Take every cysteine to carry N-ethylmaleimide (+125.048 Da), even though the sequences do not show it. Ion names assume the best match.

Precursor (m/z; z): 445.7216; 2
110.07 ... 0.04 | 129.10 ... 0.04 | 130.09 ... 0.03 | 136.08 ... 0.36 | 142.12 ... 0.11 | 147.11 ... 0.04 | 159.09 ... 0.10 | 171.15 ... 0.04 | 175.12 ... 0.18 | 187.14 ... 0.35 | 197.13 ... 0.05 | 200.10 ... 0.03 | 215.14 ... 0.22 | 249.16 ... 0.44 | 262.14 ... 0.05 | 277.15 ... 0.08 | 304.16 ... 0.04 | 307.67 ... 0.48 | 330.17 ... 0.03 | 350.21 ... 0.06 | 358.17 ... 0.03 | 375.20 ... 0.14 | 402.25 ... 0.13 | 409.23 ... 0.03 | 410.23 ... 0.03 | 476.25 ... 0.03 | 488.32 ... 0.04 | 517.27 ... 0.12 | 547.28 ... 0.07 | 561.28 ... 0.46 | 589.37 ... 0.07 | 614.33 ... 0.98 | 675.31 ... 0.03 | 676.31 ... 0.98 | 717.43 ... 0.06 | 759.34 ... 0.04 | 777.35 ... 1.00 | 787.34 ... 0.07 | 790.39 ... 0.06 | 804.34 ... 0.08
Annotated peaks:
mz,ion
777.35,y6
676.31,y5
561.28,y4
187.14,a2
215.14,b2
175.12,y1
375.20,y3
159.09,imm. W
197.13,b2-18
759.34,y6-18
304.16,y2
358.17,y3-17
330.17,b3
Peptide call: ITDWAER
Estimated confidence: firm, 99%
Other candidates: none
Mods: none
Chemical formula: C39H59N11O13
Calculated monoisotopic mass: 889.4294 Da
Mass error: -0.8 ppm
Precursor neutral mass: 889.429 Da
Residues the ladder does not order: none

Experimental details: The study's record names Yarrowia lipolytica and Rhodotorula toruloides. Experimental condition: strain: IFO0880; material: cells; method: label-free data-dependent acquisition, Orbitrap Fusion Lumos. Digestion enzyme: trypsin. Method used for fragmentation: HCD.